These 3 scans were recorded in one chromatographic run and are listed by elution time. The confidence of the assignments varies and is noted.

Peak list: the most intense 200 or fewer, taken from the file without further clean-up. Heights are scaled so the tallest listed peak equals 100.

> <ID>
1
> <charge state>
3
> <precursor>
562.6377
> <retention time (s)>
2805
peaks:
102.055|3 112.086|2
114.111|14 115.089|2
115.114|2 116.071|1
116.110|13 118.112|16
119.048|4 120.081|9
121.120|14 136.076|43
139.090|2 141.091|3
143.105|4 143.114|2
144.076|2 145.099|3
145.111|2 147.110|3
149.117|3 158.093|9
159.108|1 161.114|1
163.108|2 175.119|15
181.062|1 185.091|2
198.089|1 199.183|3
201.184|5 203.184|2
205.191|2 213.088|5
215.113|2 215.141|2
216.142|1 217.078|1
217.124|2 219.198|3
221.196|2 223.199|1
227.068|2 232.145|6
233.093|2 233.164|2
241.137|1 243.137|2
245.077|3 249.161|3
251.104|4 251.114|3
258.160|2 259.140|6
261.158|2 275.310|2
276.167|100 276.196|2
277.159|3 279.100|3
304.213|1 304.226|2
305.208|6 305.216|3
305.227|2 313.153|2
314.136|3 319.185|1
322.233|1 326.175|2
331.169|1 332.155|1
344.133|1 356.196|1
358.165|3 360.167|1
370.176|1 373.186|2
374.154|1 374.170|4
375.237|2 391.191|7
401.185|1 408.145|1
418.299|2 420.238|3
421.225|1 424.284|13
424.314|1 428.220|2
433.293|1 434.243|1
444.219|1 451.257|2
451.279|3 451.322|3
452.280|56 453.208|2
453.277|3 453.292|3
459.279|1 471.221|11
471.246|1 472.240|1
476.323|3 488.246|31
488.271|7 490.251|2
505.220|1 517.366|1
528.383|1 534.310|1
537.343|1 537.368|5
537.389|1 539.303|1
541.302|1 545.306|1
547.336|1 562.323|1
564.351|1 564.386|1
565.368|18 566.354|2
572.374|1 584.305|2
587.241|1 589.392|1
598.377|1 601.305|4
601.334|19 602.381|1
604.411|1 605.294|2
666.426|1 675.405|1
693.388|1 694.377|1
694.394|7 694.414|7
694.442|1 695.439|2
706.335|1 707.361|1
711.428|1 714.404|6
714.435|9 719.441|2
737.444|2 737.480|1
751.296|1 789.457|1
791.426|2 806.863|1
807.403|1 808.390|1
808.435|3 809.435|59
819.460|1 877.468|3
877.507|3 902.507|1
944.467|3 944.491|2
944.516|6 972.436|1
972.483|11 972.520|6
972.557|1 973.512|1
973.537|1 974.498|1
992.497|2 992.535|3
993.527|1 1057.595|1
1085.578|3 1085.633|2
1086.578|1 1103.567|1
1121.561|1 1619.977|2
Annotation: y2 276.17 | b4 809.44 | b1 452.28 | Imm-Y 136.08 | y4 488.25 | y5 601.33 | b2 565.37 | reporter ion 118.11 | y1 175.12 | reporter ion 114.11 | reporter ion 121.12 | reporter ion 116.11 | a1 424.28 | y4-NH3 471.22 | b5 972.48 | y1-NH3 158.09 | y3 391.19 | b3 694.41 | y2-NH3 259.14 | y6 714.40 | internal PD 213.09 | a2 537.37 | y3-NH3 374.17 | Imm-E 102.06 | internal PDT 314.14 | internal ED 245.08 | y7 877.47 | b6 1085.58 | reporter ion 115.11 | b4-H2O 791.43 | Imm-R-NH3 112.09 | internal PD-CO 185.09 | internal ED-H2O 227.07 | y8 992.50 | y2-H2O 258.16 | y5-NH3 584.31 | y3-H2O 373.19 | y9 1121.56 | y8-H2O 974.50 | b6 iso1 1086.58
Peptide candidates:
1. (itraq8)-FIEDYLLPDTR, 0.99
Theoretical neutral mass: 1684.8979 Da
Matched intensity: 64%
Stretches of unproven order: none

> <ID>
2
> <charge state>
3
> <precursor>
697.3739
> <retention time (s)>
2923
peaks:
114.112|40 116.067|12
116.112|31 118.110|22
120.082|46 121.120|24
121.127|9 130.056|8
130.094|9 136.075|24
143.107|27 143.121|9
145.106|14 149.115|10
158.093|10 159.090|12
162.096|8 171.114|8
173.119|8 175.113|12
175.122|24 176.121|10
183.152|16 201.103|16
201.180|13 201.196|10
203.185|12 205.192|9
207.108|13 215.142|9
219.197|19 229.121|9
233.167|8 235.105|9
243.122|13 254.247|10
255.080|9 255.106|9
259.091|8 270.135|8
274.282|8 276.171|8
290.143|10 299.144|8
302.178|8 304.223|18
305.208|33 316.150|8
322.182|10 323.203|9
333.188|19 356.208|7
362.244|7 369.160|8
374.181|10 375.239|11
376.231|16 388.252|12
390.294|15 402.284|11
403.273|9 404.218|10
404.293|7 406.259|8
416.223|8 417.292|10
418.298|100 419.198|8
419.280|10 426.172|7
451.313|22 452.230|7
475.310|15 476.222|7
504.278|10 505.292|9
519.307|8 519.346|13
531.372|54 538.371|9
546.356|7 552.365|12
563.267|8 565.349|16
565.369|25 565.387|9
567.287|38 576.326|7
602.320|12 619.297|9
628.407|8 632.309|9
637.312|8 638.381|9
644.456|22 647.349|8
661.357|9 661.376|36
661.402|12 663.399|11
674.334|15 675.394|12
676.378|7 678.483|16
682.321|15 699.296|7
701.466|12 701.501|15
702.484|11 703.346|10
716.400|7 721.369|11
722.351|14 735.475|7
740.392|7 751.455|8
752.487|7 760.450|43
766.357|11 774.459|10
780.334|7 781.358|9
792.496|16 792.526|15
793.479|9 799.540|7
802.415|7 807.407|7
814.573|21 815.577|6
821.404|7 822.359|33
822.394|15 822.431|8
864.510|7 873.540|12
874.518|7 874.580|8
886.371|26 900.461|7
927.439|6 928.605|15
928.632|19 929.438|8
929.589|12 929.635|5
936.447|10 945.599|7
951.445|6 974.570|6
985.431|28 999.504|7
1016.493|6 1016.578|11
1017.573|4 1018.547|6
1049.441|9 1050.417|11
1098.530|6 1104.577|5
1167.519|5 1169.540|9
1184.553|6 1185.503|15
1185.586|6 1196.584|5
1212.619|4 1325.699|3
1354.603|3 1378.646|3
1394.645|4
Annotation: b1 418.30 | b2 531.37 | reporter ion 114.11 | y5 567.29 | reporter ion 116.11 | y9-CH4SO 985.43 | y8 886.37 | reporter ion 121.12 | Imm-Y 136.08 | y1 175.12 | reporter ion 118.11 | b3 644.46 | b5 814.57 | y3 333.19 | a1 390.29 | y6 682.32 | b6 928.61 | internal LNLY 504.28 | y1-NH3 158.09 | y4 404.22 | y9 1049.44 | b5 iso1 815.58
Peptide candidates:
1. (itraq8)-ILLGLNLYGM(ox)DYAASR, 0.99
Theoretical neutral mass: 2089.1185 Da
Matched intensity: 26%
Stretches of unproven order: G4-L5, G9-M10, A14-S15

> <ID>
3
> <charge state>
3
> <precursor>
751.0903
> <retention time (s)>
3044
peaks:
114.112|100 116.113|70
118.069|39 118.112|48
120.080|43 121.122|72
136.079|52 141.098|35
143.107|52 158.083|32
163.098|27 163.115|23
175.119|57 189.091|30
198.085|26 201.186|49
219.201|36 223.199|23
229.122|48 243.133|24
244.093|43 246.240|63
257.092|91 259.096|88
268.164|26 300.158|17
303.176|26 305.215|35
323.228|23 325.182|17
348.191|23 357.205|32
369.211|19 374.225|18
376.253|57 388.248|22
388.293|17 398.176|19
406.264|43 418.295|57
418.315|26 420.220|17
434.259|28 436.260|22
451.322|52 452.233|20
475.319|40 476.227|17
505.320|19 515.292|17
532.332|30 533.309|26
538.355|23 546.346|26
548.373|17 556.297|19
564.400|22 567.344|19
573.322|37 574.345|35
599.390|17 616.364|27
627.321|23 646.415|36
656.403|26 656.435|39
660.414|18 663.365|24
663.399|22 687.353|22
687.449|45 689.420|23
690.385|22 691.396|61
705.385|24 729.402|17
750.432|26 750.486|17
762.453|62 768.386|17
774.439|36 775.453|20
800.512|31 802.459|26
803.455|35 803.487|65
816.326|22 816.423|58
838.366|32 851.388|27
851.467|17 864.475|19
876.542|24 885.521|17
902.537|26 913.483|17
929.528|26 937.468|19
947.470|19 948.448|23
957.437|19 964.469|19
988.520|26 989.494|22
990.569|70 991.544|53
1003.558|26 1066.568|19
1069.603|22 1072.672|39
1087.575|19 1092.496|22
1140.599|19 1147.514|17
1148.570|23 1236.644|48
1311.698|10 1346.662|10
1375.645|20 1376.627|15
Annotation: reporter ion 114.11 | reporter ion 121.12 | reporter ion 116.11 | y7 803.49 | y1 175.12 | reporter ion 118.11 | b9 1236.64 | y10 1072.67 | tag ion 305.22 | b2 532.33 | y8 902.54 | y6 656.40 | b7 1066.57 | y5 599.39 | b5 851.47 | y8-NH3 885.52
Peptide candidates:
1. (itraq8)-NLMSTQSLGIVFGPTLLR, 0.75

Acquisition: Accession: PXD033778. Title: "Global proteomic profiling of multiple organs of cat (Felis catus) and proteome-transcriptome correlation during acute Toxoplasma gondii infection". Sample from Felis catus. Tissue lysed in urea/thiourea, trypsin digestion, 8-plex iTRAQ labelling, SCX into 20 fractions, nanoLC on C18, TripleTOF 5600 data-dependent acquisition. The sample: time: 7 days post-infection. Enzyme: trypsin. Instrument = TripleTOF 5600.